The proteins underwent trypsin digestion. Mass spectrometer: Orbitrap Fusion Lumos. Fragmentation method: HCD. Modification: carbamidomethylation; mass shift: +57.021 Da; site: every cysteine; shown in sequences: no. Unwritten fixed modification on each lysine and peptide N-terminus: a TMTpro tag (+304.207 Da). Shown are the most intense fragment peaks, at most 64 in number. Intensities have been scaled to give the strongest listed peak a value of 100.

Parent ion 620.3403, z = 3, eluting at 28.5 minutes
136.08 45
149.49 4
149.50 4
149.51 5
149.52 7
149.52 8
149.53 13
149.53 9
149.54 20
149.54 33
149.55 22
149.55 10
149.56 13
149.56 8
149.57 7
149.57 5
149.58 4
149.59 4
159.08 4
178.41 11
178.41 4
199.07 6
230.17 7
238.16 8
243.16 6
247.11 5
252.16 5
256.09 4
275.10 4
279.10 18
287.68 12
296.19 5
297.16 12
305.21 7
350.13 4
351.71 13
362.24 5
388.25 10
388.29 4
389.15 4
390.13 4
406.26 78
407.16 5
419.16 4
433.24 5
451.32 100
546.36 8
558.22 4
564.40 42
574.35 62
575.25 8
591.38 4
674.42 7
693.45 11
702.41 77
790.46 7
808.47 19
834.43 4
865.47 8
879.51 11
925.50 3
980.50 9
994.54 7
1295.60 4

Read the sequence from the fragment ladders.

From precursor m/z 620.3403 and charge 3+, the neutral mass comes to 1857.999 Da.

Starting from water plus a proton (19.018), the y series reads from the C-terminus:
y1 451.32: +432.30 = K(+304.21)
y2 564.40: +113.08 = L/I
y3 693.45: +129.05 = E
y4 808.47: +115.02 = possibly D
y5 879.51: +71.04 = A
y6 994.54: +115.03 = D
Intact peptide (MH+) less the final y ion: 864.47 = residues not identified by this step

b series (read from the N-terminus; start 1.007, a proton):
b1 406.26: +405.25 = T with the terminal +304.21
b3 574.35: +168.09 = maybe A + P; order not shown
b4 702.41: +128.06 = Q
b5 865.47: +163.06 = Y
b6 980.50: +115.03 = D
b? 1295.60: +315.10 = residues not identified by this step
Subtract the last b ion from the whole peptide (MH+, less water): 545.40 = maybe K(+304.21) + L/I; order not shown

That gives T[gap 168.09]QYDA[gap 115.02]ELK; these steps do not settle the rest. L = Leu or Ile.

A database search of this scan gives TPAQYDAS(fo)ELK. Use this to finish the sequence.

PA weighs 168.090, for the gap of 168.09.
S(fo) weighs 115.027, for the gap of 115.02.
The peptide's calculated mass is 1857.997 Da.

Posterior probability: 90%
Fragment annotation:
Imm-Y	136.08
internal YD	279.10
internal PAQ	297.16
tag ion	305.21
internal YDA	350.13
b1	406.26
internal QYD	407.16
y1	451.32
a3	546.36
y2	564.40
b3	574.35
internal PAQYD	575.25
a4	674.42
y3	693.45
b4	702.41
y4-H2O	790.46
y4	808.47
b5	865.47
y5	879.51
b6	980.50
y6	994.54
b9	1295.60